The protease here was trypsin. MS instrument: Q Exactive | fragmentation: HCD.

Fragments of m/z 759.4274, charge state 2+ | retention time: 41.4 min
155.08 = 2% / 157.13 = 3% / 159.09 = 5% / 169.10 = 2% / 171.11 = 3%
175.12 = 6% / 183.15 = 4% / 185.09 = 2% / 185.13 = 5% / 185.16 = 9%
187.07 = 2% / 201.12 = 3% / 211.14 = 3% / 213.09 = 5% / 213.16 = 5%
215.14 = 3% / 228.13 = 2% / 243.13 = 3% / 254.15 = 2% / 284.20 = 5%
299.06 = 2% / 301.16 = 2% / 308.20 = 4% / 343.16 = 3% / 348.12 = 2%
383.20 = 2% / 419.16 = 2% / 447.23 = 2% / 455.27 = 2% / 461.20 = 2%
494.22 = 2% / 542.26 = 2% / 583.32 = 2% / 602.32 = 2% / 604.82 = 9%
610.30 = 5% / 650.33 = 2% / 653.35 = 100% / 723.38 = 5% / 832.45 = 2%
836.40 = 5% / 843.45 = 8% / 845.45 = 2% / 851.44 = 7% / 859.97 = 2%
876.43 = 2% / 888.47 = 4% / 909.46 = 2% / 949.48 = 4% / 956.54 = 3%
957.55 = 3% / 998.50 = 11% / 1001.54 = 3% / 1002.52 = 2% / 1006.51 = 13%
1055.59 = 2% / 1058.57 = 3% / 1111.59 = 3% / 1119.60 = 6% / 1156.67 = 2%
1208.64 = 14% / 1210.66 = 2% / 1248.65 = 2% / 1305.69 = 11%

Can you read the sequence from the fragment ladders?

The precursor m/z of 759.4274 at charge 2+ translates to a neutral mass of 1516.840 Da.

y series read C-terminus first; origin at water plus a proton (19.018):
y1 175.12: +156.10 = R
y? 447.23: +272.11 = a gap of unknown composition
y? 610.30: +163.07 = Y
y? 723.38: +113.08 = L/I
y? 851.44: +128.06 = Q
y? 998.50: +147.06 = F
y? 1111.59: +113.09 = L/I
y? 1208.64: +97.05 = P
y? 1305.69: +97.05 = P
From the final y ion to the full peptide (MH+): 212.16 = a gap that could be L/I + V

Reading, N- to C-terminus: [gap 212.16]PPLFQLY[gap 272.11]R (unresolved stretches are given as masses). Each L may be isoleucine.

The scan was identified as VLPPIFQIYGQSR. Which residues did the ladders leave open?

- VL: calculated 212.152, observed 212.16
- GQS: calculated 272.112, observed 272.11
Calculated mass 1516.840 Da; observed 1516.840 Da.

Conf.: 99%
Fragment assignments: y1 = 175.12, internal-LP-CO = 183.15, a2 = 185.16, internal-LP = 211.14, b2 = 213.16, internal-LPP = 308.20, y4 = 447.23, internal-PPIFQ = 583.32, y10²⁺ = 604.82, y5 = 610.30, y11²⁺ = 653.35, y6 = 723.38, y7 = 851.44, y8 = 998.50, y9 = 1111.59, y10 = 1208.64, y11 = 1305.69